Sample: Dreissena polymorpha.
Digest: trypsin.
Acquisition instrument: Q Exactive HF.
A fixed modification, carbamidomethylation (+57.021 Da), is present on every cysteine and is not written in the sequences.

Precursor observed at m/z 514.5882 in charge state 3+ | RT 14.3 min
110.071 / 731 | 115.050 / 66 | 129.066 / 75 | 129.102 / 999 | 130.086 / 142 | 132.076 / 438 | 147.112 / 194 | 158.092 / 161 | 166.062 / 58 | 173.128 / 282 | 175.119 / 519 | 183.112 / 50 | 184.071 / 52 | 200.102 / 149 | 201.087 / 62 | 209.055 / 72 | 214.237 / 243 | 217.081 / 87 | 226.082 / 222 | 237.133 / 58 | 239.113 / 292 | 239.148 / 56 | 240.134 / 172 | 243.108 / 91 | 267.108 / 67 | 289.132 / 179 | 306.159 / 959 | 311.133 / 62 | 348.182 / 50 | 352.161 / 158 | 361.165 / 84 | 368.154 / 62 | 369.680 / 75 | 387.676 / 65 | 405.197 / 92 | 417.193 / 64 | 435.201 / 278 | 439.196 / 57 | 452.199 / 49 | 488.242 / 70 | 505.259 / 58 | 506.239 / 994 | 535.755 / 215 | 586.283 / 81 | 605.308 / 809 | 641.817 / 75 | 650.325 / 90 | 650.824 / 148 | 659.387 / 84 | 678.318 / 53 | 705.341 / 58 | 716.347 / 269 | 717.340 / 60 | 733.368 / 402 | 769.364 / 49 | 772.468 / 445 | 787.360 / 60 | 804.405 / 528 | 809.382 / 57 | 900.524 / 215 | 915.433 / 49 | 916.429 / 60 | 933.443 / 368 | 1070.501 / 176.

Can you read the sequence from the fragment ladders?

The precursor at m/z 514.5882, charge 3+, has a neutral mass of 1540.743 Da.

y ions: C-terminus first, starting mass water plus a proton (19.018):
y1 175.119: +156.101 = R
y2 306.159: +131.040 = M
y3 435.201: +129.042 = E
y4 506.239: +71.038 = A
y5 605.308: +99.069 = V
y6 733.368: +128.060 = Q
y7 804.405: +71.037 = A
y8 933.443: +129.038 = E
y9 1070.501: +137.058 = H
From the final y ion to the whole peptide (MH+): 471.25 = a gap (residues unknown)

b-ion ladder, read starting at the N-terminus, from a single proton (1.007):
b2 243.108: +242.101 = possibly N + Q (order not shown)
b 809.382: +566.274 = a gap (residues unknown)

Joining the ladders at b 243.108 and y 1070.501: 229.15 = possibly K + T (order not shown)

Putting the steps together: <gap 242.101><gap 229.15>HEAQVAEMR. This is not a full sequence.

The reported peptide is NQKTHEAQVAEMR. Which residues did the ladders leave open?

242.101: NQ, 242.102 by calculation
229.15: KT, 229.143 by calculation
The whole peptide comes to 1540.742 Da, against 1540.743 measured.

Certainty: 99%
Assigned peaks:
* 110.071 = imm. H
* 158.092 = y(1)-NH3
* 175.119 = y(1)
* 200.102 = internal-AQ
* 201.087 = internal-EA
* 226.082 = b(2)-NH3
* 239.113 = internal-TH
* 243.108 = b(2)
* 267.108 = internal-HE
* 289.132 = y(2)-NH3
* 306.159 = y(2)
* 361.165 = b(6)-NH3(2+)
* 368.154 = internal-THE
* 369.680 = b(6)(2+)
* 405.197 = b(7)(2+)
* 417.193 = y(3)-H2O
* 435.201 = y(3)
* 439.196 = internal-THEA
* 506.239 = y(4)
* 535.755 = y(9)(2+)
* 586.283 = y(10)(2+)
* 605.308 = y(5)
* 641.817 = y(11)-NH3(2+)
* 650.325 = y(11)(2+)
* 705.341 = y(12)-H2O(2+)
* 716.347 = y(6)-NH3
* 733.368 = y(6)
* 804.405 = y(7)
* 809.382 = b(7)
* 915.433 = y(8)-H2O
* 916.429 = y(8)-NH3
* 933.443 = y(8)
* 1070.501 = y(9)